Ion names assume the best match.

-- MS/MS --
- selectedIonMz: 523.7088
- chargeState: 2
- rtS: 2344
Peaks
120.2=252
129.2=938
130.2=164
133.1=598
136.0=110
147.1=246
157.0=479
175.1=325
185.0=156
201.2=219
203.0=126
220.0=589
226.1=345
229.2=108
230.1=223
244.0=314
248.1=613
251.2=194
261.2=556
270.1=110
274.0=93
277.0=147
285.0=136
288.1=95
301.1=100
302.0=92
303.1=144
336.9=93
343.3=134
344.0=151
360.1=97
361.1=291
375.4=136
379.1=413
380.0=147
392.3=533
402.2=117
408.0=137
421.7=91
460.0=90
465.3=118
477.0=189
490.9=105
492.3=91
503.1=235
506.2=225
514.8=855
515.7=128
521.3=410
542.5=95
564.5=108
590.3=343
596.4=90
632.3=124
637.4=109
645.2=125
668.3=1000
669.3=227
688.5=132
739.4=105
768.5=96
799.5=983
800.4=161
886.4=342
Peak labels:
- 147.1: y1+ +K
- 261.2: y2+ +N
- 392.3: y3+ +M
- 521.3: y4+ +E
- 668.3: y5+ +F
- 799.5: y6+ +M
- 886.4: y7+ +S
- 248.1: b2+ +C[Carbamidomethyl]S
- 379.1: b3+ +M
- 129.2: y1-H2O+
- 230.1: b2-H2O+
- 361.1: b3-H2O+
- 133.1: a1+
- 220.0: a2+
- 514.8: p-H2O++
- 120.2: imm. F
- 380.0: b3+ 13C
- 669.3: y5+ 13C
- 800.4: y6+ 13C
Potential peptides: {"C[Carbamidomethyl]SMFEMNK": "secure"}
Elemental formula: C42H67N11O14S3
Explained intensity: 58%
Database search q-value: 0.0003
From protein: DM2 domain-containing protein (BK022_22630, A0A1S1P1F2)
Protein's organism: Methylorubrum extorquens
Neutral mass: 1045.403 Da
Order not shown by the fragments: none

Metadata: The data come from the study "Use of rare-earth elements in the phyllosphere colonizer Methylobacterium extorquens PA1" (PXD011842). The material is from Methylorubrum extorquens PA1. The sample: strain: PA1; material: bacterial cells. Digestion of the proteins employed trypsin. Precursors were fragmented using HCD; instrument: Orbitrap Fusion. Fragment masses are of low resolution, good to about 0.5 m/z.